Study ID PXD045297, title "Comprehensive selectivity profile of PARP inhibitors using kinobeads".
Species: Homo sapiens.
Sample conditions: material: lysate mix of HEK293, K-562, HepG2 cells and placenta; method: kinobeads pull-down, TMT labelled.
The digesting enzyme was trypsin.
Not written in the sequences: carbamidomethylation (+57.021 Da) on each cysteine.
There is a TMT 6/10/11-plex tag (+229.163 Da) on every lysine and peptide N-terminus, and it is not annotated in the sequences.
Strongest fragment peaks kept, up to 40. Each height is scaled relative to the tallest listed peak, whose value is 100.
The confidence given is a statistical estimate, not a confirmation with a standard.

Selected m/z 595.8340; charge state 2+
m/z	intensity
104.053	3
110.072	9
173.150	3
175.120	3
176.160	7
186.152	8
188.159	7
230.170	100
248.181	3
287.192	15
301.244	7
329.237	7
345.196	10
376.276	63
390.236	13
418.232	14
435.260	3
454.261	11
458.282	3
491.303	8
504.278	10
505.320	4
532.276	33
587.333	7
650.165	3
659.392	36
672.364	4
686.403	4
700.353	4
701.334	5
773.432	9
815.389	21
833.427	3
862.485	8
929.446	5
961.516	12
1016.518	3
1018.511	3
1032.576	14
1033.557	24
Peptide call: GMNPADK
Confidence: good
Other contenders: none found
Chemical formula: C45[13C]8H89N11[15N]2O15S | Precursor error: +0.3 ppm | Share of listed intensity explained: 64% | Bond coverage: 5 of 6 | Protein match: Misshapen-like kinase 1 (MINK1, Q8N4C8) | Precursor neutral mass: 1189.653 Da | Order taken from the database: P4-A5
Fragment assignments:
376.276: y1
491.303: y2
659.392: y4
773.432: y5
287.192: b1
418.232: b2
532.276: b3
815.389: b6
390.236: a2
504.278: a3
104.053: immonium M
230.170: cleaved tag